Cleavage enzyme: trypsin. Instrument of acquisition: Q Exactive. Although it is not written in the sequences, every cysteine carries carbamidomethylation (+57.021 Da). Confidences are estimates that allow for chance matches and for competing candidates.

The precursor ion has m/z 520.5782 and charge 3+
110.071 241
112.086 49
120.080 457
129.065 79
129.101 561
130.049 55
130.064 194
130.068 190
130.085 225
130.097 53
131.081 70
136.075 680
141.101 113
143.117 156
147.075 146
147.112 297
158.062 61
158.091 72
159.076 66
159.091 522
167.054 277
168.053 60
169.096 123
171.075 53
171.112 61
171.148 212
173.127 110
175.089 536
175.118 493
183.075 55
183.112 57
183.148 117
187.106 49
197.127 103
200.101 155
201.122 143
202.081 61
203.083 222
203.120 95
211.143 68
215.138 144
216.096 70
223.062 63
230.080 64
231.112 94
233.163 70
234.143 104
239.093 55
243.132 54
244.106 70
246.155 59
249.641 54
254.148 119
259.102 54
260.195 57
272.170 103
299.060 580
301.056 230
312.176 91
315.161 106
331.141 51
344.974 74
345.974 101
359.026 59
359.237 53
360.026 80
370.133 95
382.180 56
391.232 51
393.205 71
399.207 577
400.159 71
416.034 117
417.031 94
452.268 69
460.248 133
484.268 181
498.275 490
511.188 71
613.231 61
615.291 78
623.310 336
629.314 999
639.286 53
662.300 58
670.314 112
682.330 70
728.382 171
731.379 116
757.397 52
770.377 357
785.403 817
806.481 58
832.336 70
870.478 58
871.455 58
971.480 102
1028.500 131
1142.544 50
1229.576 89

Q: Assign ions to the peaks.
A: imm H at 110.071, imm R-NH3 at 112.086, y1-NH3+ at 158.091, imm W at 159.091, a2+ at 175.089, y1+ at 175.118, b2+ at 203.083, y4++ at 249.641, internal SNG at 259.102, y2+ at 312.176, y5++ at 315.161, b3+ at 331.141, y3-NH3+ at 382.180, y7++ at 393.205, y3+ at 399.207, b4-H2O+ at 400.159, y4+ at 498.275, y11++ at 615.291, y5+ at 629.314, y12-H2O++ at 670.314, y6+ at 728.382, y7+ at 785.403, b8+ at 832.336, y8+ at 971.480, y9+ at 1028.500, y10+ at 1142.544, y11+ at 1229.576

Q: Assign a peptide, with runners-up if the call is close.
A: MAQSNGWGVMVSHR
Confidence: firm

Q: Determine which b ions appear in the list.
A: b2, b3 and b8.

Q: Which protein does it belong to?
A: phosphopyruvate hydratase (ENO1, A0A671TM03), residues 387 to 400.

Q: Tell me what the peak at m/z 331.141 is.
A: Peak m/z 331.141 -> b3+: the first 3 residues (MAQ), charge 1+.